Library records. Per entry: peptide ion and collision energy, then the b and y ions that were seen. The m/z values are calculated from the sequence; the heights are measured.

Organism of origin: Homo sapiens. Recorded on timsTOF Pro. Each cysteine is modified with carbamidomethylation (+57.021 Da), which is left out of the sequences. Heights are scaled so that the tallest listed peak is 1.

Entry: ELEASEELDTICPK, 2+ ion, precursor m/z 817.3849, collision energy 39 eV
243.134:0.35 = b2|372.177:0.55 = b3|404.196:1.00 = y3|443.214:0.38 = b4|517.280:0.19 = y4|
530.246:0.20 = b5|618.328:0.42 = y5|659.288:0.23 = b6|733.355:0.91 = y6|788.331:0.91 = b7|
846.439:0.55 = y7|901.415:0.43 = b8|975.482:0.33 = y8|1104.524:0.31 = y9|1191.556:0.88 = y10|
1262.593:0.30 = y11|1390.604:0.19 = b12|1391.636:0.23 = y12

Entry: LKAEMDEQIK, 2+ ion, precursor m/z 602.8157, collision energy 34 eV
517.298:0.79 = y4|632.325:0.81 = y5|688.333:0.56 = b6|763.365:0.59 = y6|892.408:0.31 = y7|
963.445:1.00 = y8|1058.519:0.55 = b9

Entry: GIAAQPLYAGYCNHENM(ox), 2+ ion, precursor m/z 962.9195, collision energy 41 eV
242.150:0.56 = b3|280.096:0.62 = y2|313.187:1.00 = b4|441.246:0.71 = b5|651.382:0.51 = b7|
660.241:0.64 = y5|814.446:0.53 = b8|820.271:0.22 = y6|942.504:0.40 = b10|983.335:0.44 = y7|
1040.356:0.29 = y8|1105.568:0.51 = b11|1111.393:0.64 = y9|1274.457:0.30 = y10|1484.593:0.56 = y12